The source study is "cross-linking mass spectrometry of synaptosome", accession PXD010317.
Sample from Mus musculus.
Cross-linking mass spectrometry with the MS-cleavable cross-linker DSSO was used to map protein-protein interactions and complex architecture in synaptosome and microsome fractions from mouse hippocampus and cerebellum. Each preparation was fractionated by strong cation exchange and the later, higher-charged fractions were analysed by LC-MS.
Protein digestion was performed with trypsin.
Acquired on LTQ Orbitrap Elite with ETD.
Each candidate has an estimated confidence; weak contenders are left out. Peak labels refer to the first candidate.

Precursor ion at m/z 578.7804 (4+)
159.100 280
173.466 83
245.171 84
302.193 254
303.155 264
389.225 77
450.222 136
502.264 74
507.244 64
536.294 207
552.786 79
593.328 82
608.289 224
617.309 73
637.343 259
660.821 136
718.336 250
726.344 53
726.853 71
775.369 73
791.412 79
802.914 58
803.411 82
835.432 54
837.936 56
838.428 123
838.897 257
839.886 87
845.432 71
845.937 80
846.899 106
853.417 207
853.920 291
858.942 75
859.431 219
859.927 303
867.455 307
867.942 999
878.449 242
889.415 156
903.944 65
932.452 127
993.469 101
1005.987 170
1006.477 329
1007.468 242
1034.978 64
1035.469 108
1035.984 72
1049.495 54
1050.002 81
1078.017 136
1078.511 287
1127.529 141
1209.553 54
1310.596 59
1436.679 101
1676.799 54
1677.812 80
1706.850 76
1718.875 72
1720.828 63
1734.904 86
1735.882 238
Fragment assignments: {"159.100": "z1", "245.171": "c2", "302.193": "c3", "303.155": "z3", "389.225": "c4", "450.222": "z4", "502.264": "z10²⁺", "507.244": "z5", "536.294": "c5", "552.786": "z11²⁺", "608.289": "z6", "617.309": "z12²⁺", "637.343": "c6", "660.821": "z13²⁺", "718.336": "z14²⁺", "775.369": "c16²⁺", "791.412": "c8", "835.432": "z8", "838.897": "z17²⁺", "853.417": "c17²⁺", "853.920": "c17²⁺+i", "878.449": "c9", "889.415": "z18²⁺", "903.944": "c18²⁺", "932.452": "c19²⁺", "993.469": "c10", "1005.987": "c20²⁺", "1006.477": "z20²⁺", "1034.978": "z21²⁺", "1049.495": "c21²⁺", "1050.002": "c21²⁺+i", "1078.017": "c22²⁺", "1078.511": "c22²⁺+i", "1209.553": "c12", "1310.596": "c13", "1436.679": "z14+H", "1676.799": "z17", "1677.812": "z17+i"}
Likeliest peptide: RAGSFTGPSDSETAPARTGFSGR, 99%
PTMs: none
Elemental formula: C96H150N32O35
Theoretical neutral mass: 2311.0941 Da
Protein: Centrosomal protein of 170 kDa protein B (Cep170b, Q80U49)
Position in protein: 1163-1185
Species: Mus musculus
Measured neutral mass: 2311.092 Da
Order not fixed by the main ion series: R1-A2, G7-P8, A14-P15